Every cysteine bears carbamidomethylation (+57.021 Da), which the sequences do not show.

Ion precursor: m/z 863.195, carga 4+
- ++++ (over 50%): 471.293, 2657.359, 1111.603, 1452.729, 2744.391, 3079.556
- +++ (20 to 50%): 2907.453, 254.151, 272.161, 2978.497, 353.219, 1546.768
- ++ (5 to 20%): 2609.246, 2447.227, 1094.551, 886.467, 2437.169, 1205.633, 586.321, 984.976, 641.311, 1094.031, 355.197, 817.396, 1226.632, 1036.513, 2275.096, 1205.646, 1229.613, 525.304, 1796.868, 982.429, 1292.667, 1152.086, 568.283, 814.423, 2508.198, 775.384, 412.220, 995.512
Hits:
1) GITVTAYSPLGSPDRPWAKPEDPSLLDDPNIK (90%)
Mods: none
Theoretical neutral mass: 3448.7514 Da
Cleavages seen: 14 of 31
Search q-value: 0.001
Interpreted peaks: b3-H2O at 254.151, b3 at 272.161, b4-H2O at 353.219, KPE internal at 355.197, y4 at 471.293, b6-H2O at 525.304, y5 at 586.321, PSLLDD internal at 641.311, y7 at 814.423, y24 3+ at 886.467, y19-H2O 2+ at 1094.551, y10 at 1111.603, y20 2+ at 1152.086, y11 at 1226.632, y13 at 1452.729, y22 at 2447.227, y24 at 2657.359, y25 at 2744.391, y26 at 2907.453, y27 at 2978.497, y28 at 3079.556

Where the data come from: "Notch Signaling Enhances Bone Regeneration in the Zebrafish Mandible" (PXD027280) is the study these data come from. The sample is from Danio rerio. Sample conditions: material: regenerating mandible tissue. Proteolytic enzyme: trypsin. MS instrument: Q Exactive HF. Note that fragments of known charge are reported as if singly charged.